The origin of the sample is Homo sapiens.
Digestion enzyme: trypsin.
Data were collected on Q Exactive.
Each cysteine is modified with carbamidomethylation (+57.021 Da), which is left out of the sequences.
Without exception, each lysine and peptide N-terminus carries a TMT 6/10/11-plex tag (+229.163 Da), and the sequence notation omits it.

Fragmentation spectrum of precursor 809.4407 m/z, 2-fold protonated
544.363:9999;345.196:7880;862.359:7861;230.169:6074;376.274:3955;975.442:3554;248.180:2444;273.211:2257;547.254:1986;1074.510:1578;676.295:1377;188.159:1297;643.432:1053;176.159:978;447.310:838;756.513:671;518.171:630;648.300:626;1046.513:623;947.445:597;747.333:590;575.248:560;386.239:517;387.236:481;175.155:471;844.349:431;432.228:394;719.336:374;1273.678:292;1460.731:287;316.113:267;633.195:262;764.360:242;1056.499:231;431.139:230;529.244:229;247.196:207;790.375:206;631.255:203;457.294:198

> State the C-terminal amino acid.
K, lysine.

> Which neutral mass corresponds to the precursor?
Result 1616.867 Da; calc: (m/z − 1.00728) × 2.

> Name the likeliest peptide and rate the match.
#1 N[Deamidated]SDEADLVPAK	confident

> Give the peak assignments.
mz,ion
230.169,cleaved tag
316.113,DEA internal
345.196,b1
376.274,y1
431.139,DEAD internal
432.228,b2
447.310,y2
529.244,b3-H2O
544.363,y3
547.254,b3
643.432,y4
648.300,a4
676.295,b4
719.336,a5
747.333,b5
756.513,y5
844.349,b6-H2O
862.359,b6
947.445,a7
975.442,b7
1046.513,a8
1056.499,b8-H2O
1074.510,b8
1273.678,y10

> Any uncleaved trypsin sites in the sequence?
The peptide contains none.

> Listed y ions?
y1, y2, y3, y4, y5 and y10.

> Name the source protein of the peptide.
Chromobox protein homolog 1 (CBX1, P83916), residues 140 to 150.

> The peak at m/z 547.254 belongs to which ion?
That's b3 at m/z 547.254, in other words the first 3 residues (NSD), charge 1+.